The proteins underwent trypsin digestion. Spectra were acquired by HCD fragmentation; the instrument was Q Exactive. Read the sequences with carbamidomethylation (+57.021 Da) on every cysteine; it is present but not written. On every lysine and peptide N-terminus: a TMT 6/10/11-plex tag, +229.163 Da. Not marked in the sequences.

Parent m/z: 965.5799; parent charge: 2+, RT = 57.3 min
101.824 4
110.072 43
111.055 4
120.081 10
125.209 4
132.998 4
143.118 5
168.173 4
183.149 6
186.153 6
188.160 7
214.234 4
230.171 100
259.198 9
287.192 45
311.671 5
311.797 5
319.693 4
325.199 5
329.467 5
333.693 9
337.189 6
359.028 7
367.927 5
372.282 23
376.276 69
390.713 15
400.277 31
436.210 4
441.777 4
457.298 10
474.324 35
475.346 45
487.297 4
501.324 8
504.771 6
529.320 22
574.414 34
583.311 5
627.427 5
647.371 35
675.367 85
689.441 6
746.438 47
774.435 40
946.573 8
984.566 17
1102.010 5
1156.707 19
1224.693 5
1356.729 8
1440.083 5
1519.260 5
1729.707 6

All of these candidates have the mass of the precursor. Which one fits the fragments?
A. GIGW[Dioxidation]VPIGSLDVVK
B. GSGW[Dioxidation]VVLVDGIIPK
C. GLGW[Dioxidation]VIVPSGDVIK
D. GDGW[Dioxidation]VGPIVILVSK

Option A, GIGW[Dioxidation]VPIGSLDVVK.

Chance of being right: 90%
Fragment annotation: 376.276 = y1 +K; 475.346 = y2 +V; 574.414 = y3 +V; 689.441 = y4 +D; 946.573 = y7 +GSL; 1156.707 = y9 +PI; 287.192 = b1 +G; 400.277 = b2 +I; 457.298 = b3 +G; 675.367 = b4 +W[Dioxidation]; 774.435 = b5 +V; 984.566 = b7 +PI; 1356.729 = b11; 259.198 = a1; 372.282 = a2; 647.371 = a4; 746.438 = a5; 583.311 = PIGSLD internal; 230.171 = whole tag